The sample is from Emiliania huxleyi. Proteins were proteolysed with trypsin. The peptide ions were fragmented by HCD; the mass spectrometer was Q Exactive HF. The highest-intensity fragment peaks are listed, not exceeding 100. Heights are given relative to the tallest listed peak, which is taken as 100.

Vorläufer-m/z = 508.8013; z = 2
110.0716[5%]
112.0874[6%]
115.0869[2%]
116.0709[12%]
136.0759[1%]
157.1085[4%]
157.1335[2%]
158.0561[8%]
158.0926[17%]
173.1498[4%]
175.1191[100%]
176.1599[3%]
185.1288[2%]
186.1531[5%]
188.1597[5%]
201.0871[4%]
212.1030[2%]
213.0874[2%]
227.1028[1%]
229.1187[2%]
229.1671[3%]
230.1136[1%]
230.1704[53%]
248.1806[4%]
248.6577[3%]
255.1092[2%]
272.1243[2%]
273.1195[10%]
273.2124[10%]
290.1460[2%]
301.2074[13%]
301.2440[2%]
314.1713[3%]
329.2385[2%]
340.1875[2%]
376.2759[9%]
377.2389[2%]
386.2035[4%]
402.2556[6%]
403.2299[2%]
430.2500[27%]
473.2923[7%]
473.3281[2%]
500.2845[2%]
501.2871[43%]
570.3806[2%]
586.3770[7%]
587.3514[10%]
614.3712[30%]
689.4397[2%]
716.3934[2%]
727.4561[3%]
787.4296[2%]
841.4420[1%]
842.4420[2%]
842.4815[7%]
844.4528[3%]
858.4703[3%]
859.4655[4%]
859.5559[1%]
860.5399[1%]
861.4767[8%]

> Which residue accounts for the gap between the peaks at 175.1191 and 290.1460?
gap=115.0269; residue=aspartate (D); residue mass=115.0269

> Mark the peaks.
{"112.0874": "immonium R-NH3", "157.1085": "y1-H2O", "157.1335": "int AL-CO", "158.0926": "y1-NH3", "175.1191": "y1", "185.1288": "int AL", "201.0871": "int EA", "229.1187": "int LD", "230.1704": "cleaved tag", "273.1195": "y2-NH3", "273.2124": "a1", "290.1460": "y2", "301.2074": "b1", "314.1713": "int EAL", "386.2035": "y3-NH3", "402.2556": "a2", "403.2299": "y3", "430.2500": "b2", "473.2923": "a3", "500.2845": "prec-NH3++", "501.2871": "b3", "586.3770": "a4", "587.3514": "y5", "614.3712": "b4", "716.3934": "y6", "727.4561": "b5", "842.4815": "b6"}

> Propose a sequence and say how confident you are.
- (tmt)-AEALLDR, 0.98

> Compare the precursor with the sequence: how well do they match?
Compared with the calculated m/z (508.8005), the error amounts to +1.5 ppm.

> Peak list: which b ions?
b1, b2, b3, b4, b5 and b6.

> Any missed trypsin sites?
Count: 0.

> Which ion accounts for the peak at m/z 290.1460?
The signal at m/z 290.1460 is annotated y2: the last 2 residues (DR), charge 1+.